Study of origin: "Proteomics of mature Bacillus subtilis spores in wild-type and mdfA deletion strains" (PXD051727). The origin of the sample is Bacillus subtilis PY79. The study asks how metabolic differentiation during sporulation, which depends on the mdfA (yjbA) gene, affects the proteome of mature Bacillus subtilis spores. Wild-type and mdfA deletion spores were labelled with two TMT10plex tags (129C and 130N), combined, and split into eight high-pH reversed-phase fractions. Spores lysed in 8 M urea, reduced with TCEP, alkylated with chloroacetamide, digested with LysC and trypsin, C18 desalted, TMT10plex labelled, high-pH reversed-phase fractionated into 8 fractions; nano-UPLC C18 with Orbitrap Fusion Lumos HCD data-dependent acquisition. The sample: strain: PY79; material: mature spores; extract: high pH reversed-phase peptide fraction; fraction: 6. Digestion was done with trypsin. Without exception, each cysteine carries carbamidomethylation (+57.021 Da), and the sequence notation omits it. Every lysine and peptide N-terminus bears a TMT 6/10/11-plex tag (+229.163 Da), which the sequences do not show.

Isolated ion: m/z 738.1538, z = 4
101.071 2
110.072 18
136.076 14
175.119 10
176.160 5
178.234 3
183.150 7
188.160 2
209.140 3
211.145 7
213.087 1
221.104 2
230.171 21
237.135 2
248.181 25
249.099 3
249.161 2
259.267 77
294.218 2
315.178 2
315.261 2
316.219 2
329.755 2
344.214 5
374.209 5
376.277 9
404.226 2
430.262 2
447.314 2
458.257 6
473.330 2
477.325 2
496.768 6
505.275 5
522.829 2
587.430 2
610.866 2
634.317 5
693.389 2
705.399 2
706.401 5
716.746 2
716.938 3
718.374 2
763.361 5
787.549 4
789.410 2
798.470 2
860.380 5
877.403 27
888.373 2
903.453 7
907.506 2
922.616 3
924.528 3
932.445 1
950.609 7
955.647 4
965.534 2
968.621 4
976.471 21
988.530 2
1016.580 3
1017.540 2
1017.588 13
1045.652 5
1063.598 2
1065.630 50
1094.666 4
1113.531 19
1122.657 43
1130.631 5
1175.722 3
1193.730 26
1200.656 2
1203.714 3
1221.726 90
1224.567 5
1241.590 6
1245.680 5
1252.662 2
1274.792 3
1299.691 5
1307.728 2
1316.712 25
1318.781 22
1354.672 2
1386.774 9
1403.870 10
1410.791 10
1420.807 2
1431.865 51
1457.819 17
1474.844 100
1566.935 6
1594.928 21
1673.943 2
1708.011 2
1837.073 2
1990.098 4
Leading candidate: KVTYN[Deamidated]GVPIYIQHVNEETGTAR via the M+1 peak
Probability correct: 90%
Mods: deamidation on N5
Calculated monoisotopic mass: 2947.5809 Da
Share of listed intensity explained: 55%
Protein match: Small, acid-soluble spore protein H (sspH, O31552)
Location: 17-38
Neutral mass: 2948.586 Da (M+1 peak)
Fragment ions: 175.119 is y(1) +R, 404.226 is y(4) +GTA, 505.275 is y(5) +T, 634.317 is y(6) +E, 763.361 is y(7) +E, 877.403 is y(8) +N, 976.471 is y(9) +V, 1113.531 is y(10) +H, 1241.590 is y(11) +Q, 1354.672 is y(12) +I, 587.430 is b(1) +K, 294.218 is b(1)++, 787.549 is b(3) +VT, 950.609 is b(4) +Y, 1065.630 is b(5) +N[Deamidated], 1122.657 is b(6) +G, 1221.726 is b(7) +V, 1318.781 is b(8) +P, 1431.865 is b(9) +I, 1594.928 is b(10) +Y, 1708.011 is b(11) +I, 860.380 is y(8)-NH3, 1224.567 is y(11)-NH3, 1203.714 is b(7)-H2O, 922.616 is a(4), 1094.666 is a(6), 1193.730 is a(7), 1403.870 is a(9), 1566.935 is a(10), 183.150 is PI-CO internal, 209.140 is HV-CO internal, 211.145 is PI internal, 237.135 is HV internal, 374.209 is PIY internal, 101.071 is imm Q, 110.072 is imm H, 136.076 is imm Y, 230.171 is intact tag